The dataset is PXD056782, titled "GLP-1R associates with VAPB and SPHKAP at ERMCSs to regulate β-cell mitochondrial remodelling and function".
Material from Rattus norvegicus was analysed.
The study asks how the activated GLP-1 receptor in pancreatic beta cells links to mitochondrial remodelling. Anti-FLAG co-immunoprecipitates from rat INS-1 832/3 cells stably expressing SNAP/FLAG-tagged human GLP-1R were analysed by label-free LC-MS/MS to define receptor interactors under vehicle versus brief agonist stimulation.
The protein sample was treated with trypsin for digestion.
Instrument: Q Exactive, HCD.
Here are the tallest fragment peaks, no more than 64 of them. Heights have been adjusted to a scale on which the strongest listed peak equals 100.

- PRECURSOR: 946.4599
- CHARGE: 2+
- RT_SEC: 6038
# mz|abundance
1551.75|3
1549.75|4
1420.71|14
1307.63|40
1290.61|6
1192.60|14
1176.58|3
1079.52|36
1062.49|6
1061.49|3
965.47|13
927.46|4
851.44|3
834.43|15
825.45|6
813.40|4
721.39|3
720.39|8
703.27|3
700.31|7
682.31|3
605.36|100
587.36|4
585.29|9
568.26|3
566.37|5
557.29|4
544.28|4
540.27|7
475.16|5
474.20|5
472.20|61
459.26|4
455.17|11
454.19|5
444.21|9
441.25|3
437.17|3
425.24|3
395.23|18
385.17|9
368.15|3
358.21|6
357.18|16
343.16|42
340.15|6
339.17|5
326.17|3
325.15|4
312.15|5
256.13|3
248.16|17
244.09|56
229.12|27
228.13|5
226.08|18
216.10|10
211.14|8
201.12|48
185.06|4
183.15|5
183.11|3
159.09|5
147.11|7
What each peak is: {"147.11": "y1", "183.15": "int. PL-CO", "201.12": "a2", "211.14": "int. PL", "216.10": "int. NE-CO", "226.08": "int. NE-H2O", "228.13": "int. IN", "229.12": "b2", "244.09": "int. NE", "248.16": "y2", "325.15": "b3-H2O", "326.17": "int. DPL", "339.17": "int. INE-H2O", "343.16": "b3", "357.18": "int. INE", "358.21": "int. PLF", "395.23": "y3", "444.21": "a4", "454.19": "b4-H2O", "455.17": "b4-NH3", "459.26": "int. PLFT", "472.20": "b4", "474.20": "int. DINM", "475.16": "int. NMND", "540.27": "y9++", "557.29": "a5", "568.26": "b5-NH3", "585.29": "b5", "605.36": "y5", "682.31": "b6-H2O", "700.31": "b6", "720.39": "y6", "813.40": "b7", "834.43": "y7", "965.47": "y8", "1062.49": "y9-NH3", "1079.52": "y9", "1192.60": "y10", "1307.63": "y11", "1420.71": "y12", "1549.75": "y13"}
Potential peptides:
#1 DINEIDINMNDPLFTK (confidence 99%)
Elemental formula: C82H130N20O29S; Mass error: +1.0 ppm; Bonds covered: 13 of 15; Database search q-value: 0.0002; Source protein: Neuroendocrine convertase 2 (Pcsk2, P28841); Organism: Rattus norvegicus